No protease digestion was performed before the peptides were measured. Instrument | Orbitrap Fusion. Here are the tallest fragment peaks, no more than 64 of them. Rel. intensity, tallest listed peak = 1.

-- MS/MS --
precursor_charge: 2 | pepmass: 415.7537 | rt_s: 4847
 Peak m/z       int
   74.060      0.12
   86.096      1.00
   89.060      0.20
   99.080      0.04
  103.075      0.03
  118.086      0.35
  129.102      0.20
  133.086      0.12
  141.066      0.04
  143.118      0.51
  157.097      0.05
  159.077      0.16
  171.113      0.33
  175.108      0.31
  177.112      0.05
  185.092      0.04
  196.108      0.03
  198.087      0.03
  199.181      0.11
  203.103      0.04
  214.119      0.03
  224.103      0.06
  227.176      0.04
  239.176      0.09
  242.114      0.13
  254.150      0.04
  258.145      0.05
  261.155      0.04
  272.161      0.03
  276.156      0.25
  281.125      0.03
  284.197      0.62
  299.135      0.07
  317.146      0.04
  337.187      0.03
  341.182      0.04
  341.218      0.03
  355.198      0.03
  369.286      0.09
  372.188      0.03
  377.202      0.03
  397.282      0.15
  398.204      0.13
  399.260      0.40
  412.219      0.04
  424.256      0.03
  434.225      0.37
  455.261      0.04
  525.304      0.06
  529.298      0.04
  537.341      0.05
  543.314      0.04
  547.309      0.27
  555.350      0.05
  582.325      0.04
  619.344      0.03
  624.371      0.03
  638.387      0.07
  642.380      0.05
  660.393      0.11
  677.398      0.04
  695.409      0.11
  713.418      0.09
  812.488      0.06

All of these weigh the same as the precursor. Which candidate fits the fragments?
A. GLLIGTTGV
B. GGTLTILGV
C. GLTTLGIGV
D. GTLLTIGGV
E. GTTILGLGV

Best fit: A

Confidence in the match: very high, 99%
Fragment assignments: 74.060 T immonium, 86.096 L/I immonium, 118.086 y(1), 141.066 int(GT-18), 143.118 a(2), 157.097 y(2)-18, 159.077 int(GT), 171.113 b(2), 175.108 y(2), 185.092 int(TT-18), 199.181 int(LL-28), 203.103 int(TT), 227.176 int(LL), 254.150 int(IGT-18), 258.145 y(3)-18, 272.161 int(IGT), 276.156 y(3), 284.197 b(3), 317.146 int(GTTG), 369.286 a(4), 377.202 y(4), 397.282 b(4), 434.225 y(5), 529.298 y(6)-18, 537.341 b(6)-18, 547.309 y(6), 555.350 b(6), 638.387 b(7)-18, 642.380 y(7)-18, 660.393 y(7), 695.409 b(8)-18, 713.418 b(8)